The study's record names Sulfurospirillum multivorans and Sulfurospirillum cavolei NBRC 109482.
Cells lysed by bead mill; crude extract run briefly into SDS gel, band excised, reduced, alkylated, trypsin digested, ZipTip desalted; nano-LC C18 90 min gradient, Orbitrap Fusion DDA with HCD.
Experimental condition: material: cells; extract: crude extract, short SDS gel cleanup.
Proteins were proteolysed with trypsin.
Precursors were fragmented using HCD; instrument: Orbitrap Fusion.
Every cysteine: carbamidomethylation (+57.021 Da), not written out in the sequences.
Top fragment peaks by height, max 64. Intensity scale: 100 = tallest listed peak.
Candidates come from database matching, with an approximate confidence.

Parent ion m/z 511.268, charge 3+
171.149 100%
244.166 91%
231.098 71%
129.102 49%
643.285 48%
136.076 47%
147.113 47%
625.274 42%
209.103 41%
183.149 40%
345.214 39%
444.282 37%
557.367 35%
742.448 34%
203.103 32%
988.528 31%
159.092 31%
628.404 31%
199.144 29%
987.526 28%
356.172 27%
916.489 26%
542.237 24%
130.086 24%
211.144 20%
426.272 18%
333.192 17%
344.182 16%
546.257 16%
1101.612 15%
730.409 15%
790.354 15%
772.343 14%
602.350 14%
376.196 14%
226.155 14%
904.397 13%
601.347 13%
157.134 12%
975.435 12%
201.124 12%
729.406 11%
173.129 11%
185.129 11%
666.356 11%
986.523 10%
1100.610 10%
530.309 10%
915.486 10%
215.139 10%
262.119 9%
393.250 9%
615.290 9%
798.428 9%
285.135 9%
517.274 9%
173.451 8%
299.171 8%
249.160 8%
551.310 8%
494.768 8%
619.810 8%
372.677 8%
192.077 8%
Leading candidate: AHFGETFNALVTPK [0.99]
Modified residues: none
Elemental formula: C71H106N18O20
Cleavages seen: 11 of 13
From protein: Dynamin-like domain-containing protein (SMUL_0553, A0AA86DXA7)
Protein's organism: Sulfurospirillum multivorans
Fragment matches: 129.10 (y1-H2O) | 130.09 (y1-NH3) | 147.11 (y1) | 157.13 (internal AL-CO) | 173.13 (internal VT-CO) | 185.13 (internal AL) | 201.12 (internal VT) | 203.10 (internal ET-CO) | 209.10 (b2) | 226.16 (y2-H2O) | 231.10 (internal ET) | 244.17 (y2) | 262.12 (internal FN) | 285.14 (internal HF) | 299.17 (internal NAL) | 345.21 (y3) | 356.17 (b3) | 426.27 (y4-H2O) | 444.28 (y4) | 542.24 (b5) | 557.37 (y5) | 615.29 (a6) | 625.27 (b6-H2O) | 628.40 (y6) | 643.29 (b6) | 742.45 (y7) | 772.34 (b7-H2O) | 790.35 (b7) | 904.40 (b8) | 975.44 (b9)
Looks chimeric with: VVTEIAWQAHFVK (3+, m/z 509.95): 199.14 (b2) | 393.25 (y3) | 530.31 (y4) | 601.35 (y5) | 729.41 (y6) | 915.49 (y7) | 986.52 (y8)